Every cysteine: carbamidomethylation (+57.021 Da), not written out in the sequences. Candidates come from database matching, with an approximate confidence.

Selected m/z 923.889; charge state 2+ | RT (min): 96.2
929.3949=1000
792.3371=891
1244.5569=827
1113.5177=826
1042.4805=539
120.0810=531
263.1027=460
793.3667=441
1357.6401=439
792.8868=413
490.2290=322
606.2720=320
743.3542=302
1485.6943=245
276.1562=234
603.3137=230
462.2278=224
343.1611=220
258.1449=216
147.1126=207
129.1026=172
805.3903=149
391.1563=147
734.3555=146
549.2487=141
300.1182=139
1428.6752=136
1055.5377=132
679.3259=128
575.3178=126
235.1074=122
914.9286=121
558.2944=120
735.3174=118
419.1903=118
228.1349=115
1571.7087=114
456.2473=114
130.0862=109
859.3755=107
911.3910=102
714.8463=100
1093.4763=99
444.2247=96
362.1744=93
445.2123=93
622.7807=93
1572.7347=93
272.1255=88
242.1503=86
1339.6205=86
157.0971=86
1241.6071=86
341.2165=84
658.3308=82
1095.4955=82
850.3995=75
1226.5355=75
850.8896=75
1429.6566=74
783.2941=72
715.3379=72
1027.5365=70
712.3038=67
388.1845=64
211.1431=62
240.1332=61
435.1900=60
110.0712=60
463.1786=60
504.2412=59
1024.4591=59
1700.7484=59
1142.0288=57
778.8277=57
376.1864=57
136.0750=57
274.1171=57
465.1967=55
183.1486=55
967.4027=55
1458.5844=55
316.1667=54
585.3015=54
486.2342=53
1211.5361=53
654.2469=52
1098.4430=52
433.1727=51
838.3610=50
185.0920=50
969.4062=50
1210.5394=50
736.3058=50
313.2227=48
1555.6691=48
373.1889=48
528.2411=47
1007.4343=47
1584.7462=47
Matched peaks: Imm-F at 120.0810; y1 at 147.1126; y1-H2O at 129.1026; y4 at 549.2487; y1-NH3 at 130.0862; y6 at 859.3755; y8 at 1093.4763; y5 at 712.3038; Imm-Y at 136.0750; b3-H2O at 274.1171; y11 at 1458.5844; b7-H2O at 736.3058; y12 at 1555.6691
Assignment: GSFPSDYYAFYNQCK
Est. probability: 90%
Lower-ranked matches: none
Intensity explained: 11%
Bonds covered: 7 of 14
Neutral mass: 1845.763 Da
Order taken from the database: G1-F3, S5-Y7, Y8-A9, N12-C14

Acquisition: Enzymatic digestion was performed using trypsin. Spectra were acquired by HCD fragmentation.